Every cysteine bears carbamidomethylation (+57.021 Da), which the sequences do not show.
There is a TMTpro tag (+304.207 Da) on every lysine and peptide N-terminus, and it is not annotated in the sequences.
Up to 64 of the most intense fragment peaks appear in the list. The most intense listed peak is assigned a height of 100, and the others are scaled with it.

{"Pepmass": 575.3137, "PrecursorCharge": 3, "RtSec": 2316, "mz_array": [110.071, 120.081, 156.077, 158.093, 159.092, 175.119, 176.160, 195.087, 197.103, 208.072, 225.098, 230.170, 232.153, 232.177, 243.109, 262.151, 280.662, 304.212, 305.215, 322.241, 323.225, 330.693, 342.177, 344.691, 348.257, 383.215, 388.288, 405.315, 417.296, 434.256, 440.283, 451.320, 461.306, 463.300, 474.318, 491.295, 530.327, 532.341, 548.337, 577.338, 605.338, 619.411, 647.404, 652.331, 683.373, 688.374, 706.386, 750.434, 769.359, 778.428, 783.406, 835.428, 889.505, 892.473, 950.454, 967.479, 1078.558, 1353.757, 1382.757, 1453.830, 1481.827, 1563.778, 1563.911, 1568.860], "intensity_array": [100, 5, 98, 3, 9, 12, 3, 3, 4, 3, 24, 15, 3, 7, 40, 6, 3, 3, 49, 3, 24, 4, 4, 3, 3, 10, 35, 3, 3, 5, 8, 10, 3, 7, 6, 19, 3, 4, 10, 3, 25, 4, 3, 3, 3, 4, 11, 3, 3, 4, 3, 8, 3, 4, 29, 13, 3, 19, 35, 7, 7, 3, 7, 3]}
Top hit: WNTEDKVSH
Probability: 0.99
Alternatives: none
Mods: only the fixed ones; Formula: C64[13C]14H120N16[15N]4O23; Error: +0.4 ppm; Intensity explained: 67%; Backbone bonds with an ion: 8 of 8; Neutral mass: 1722.919 Da; Peptide ends: one end was not made by the enzyme
Fragment annotation: y(1)+ 156.077 | y(2)+ 243.109 | y(3)+ 342.177 | y(5)+ 889.505 | b(1)+ 491.295 | b(2)+ 605.338 | b(3)+ 706.386 | b(4)+ 835.428 | b(5)+ 950.454 | b(6)+ 1382.757 | b(7)+ 1481.827 | b(8)+ 1568.860 | y(2)-H2O+ 225.098 | b(3)-H2O+ 688.374 | b(6)-NH3++ 683.373 | a(1)+ 463.300 | a(2)+ 577.338 | a(7)+ 1453.830 | internal DK 548.337 | internal KVS 619.411 | internal DKV 647.404 | internal TEDK 778.428 | immonium H 110.071 | immonium W 159.092 | whole tag 305.215

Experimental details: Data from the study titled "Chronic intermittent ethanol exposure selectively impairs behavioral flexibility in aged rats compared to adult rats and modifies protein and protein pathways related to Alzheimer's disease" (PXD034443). The sample analysed here came from Rattus norvegicus. Enzyme: trypsin. Instrument for these spectra: Q Exactive HF.